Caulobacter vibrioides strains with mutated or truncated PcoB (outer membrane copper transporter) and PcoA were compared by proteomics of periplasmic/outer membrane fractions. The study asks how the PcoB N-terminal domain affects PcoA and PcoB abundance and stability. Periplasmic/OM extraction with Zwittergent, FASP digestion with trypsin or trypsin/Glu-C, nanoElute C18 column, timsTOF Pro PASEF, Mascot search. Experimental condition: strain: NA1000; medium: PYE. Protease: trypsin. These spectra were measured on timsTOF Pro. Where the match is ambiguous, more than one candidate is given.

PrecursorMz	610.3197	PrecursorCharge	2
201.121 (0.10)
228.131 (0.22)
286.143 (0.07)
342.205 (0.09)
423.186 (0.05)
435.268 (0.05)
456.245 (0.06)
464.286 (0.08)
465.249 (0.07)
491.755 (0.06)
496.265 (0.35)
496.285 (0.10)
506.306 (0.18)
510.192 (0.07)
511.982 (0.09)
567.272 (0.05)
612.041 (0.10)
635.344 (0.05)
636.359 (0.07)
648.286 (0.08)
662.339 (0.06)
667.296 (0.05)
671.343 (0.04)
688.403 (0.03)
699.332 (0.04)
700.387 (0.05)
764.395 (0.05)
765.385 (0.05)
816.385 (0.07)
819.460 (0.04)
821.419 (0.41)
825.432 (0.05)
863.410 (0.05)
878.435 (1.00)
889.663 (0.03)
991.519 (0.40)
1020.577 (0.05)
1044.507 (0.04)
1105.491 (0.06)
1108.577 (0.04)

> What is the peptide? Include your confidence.
DLLGGEEAFLR, high, 99%

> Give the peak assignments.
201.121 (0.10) a2
228.131 (0.22) ?
286.143 (0.07) ?
342.205 (0.09) b3
423.186 (0.05) ?
435.268 (0.05) y3
456.245 (0.06) b5
464.286 (0.08) ?
465.249 (0.07) ?
491.755 (0.06) ?
496.265 (0.35) y9^2
496.285 (0.10) ?
506.306 (0.18) y4
510.192 (0.07) ?
511.982 (0.09) ?
567.272 (0.05) b6-18
612.041 (0.10) ?
635.344 (0.05) y5
636.359 (0.07) ?
648.286 (0.08) ?
662.339 (0.06) ?
667.296 (0.05) ?
671.343 (0.04) ?
688.403 (0.03) ?
699.332 (0.04) ?
700.387 (0.05) ?
764.395 (0.05) y6
765.385 (0.05) ?
816.385 (0.07) ?
819.460 (0.04) ?
821.419 (0.41) y7
825.432 (0.05) ?
863.410 (0.05) ?
878.435 (1.00) y8
889.663 (0.03) ?
991.519 (0.40) y9
1020.577 (0.05) ?
1044.507 (0.04) ?
1105.491 (0.06) ?
1108.577 (0.04) ?

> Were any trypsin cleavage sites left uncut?
Count: 0.